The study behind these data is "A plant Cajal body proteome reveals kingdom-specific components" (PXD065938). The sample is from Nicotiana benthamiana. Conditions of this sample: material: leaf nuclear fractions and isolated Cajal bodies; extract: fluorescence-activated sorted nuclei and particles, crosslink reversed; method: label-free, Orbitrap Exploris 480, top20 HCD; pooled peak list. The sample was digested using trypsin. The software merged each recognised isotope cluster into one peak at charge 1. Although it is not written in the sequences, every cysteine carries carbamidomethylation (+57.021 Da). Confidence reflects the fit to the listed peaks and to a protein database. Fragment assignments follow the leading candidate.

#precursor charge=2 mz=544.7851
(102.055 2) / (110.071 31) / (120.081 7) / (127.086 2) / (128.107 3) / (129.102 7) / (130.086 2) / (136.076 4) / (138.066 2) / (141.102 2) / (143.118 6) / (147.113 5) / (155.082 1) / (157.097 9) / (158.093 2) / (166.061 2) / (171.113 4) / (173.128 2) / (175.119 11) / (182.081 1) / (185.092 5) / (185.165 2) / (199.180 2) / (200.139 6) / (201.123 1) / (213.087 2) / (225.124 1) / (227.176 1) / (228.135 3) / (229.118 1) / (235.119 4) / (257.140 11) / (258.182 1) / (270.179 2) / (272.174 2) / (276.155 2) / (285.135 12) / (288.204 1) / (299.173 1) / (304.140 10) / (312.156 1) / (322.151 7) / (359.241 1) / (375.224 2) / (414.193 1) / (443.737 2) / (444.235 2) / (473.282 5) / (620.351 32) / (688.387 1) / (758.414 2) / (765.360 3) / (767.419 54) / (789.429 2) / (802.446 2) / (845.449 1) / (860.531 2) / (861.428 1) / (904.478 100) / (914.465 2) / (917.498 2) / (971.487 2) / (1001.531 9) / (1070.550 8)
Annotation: 904.48: y(7), 767.42: y(6), 620.35: y(5), 110.07: immonium H, 285.14: int(HF), 257.14: int(HF-CO), 175.12: y(1), 304.14: b(3)-H2O, 1001.53: y(8), 157.10: a(2), 322.15: b(3), 120.08: immonium F, 185.09: b(2), 473.28: y(4), 235.12: int(PH), 158.09: y(1)-NH3, 299.17: int(NAI), 359.24: y(3), 288.20: y(2)
Hits: {"SPHFFNAIR": "secure, 99%"}
Modifications: none; Precursor error: -0.6 ppm; Intensity explained: 74%